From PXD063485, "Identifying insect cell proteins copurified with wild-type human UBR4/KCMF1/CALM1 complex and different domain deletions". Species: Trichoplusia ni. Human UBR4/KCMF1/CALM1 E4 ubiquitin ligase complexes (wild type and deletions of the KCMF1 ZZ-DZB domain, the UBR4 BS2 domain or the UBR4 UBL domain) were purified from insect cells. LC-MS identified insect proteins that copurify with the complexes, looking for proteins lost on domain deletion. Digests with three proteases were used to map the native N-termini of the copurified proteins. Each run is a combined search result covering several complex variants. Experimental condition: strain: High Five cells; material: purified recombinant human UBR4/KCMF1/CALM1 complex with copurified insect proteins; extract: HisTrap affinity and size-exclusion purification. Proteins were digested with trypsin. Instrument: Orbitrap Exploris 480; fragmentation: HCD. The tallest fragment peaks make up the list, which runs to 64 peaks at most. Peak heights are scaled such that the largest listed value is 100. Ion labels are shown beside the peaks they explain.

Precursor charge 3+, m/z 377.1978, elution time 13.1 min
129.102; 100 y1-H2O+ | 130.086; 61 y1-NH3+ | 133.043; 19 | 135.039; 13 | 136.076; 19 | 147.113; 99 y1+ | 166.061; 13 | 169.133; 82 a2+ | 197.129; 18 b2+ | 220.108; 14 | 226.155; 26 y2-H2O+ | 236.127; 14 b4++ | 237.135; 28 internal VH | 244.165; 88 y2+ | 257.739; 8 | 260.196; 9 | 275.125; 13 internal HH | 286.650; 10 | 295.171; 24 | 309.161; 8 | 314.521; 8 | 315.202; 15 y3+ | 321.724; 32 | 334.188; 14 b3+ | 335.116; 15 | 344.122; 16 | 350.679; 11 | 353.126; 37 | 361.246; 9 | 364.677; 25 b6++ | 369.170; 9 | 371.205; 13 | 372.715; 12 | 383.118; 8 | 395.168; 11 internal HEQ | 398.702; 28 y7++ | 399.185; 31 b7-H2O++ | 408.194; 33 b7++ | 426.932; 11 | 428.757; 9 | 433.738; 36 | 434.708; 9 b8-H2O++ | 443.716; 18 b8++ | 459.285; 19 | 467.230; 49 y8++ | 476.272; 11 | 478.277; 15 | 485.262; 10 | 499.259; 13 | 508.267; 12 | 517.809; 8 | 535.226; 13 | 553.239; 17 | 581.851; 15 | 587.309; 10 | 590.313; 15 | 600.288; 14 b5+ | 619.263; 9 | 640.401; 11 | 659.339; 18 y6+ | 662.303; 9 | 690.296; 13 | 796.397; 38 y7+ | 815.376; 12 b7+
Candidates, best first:
  PVHHEQSAPK - 0.99
Calculated mass: 1128.5676 Da
Explained intensity: 60%
Species: Trichoplusia ni
Specificity: one end was not made by the enzyme
Residues the ladder does not order: P1-V2